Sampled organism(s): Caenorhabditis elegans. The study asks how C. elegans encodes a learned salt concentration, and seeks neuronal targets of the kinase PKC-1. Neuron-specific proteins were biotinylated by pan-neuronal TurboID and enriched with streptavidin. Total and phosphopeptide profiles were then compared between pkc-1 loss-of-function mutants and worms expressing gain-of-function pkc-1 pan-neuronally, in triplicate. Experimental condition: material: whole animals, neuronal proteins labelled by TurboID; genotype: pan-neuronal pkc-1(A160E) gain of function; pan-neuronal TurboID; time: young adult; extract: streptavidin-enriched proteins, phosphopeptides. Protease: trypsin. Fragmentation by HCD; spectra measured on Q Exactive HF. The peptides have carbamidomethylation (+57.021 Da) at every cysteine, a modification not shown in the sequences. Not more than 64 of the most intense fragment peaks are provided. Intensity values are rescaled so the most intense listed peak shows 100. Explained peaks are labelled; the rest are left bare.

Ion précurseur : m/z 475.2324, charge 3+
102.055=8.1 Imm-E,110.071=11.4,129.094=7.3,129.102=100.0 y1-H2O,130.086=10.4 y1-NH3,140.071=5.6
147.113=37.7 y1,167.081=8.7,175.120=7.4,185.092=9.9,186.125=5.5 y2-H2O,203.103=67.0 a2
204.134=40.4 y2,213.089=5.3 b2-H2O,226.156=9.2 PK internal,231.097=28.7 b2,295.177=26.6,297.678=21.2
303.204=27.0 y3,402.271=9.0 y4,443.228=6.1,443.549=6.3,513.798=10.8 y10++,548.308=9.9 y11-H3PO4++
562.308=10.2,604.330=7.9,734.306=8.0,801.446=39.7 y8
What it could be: {"TES[Phospho]PKPNSTVVGK": "secure"}
Molecular formula: C57H99N16O24P | Explained intensity: 75% | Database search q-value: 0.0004 | Precursor neutral mass: 1422.675 Da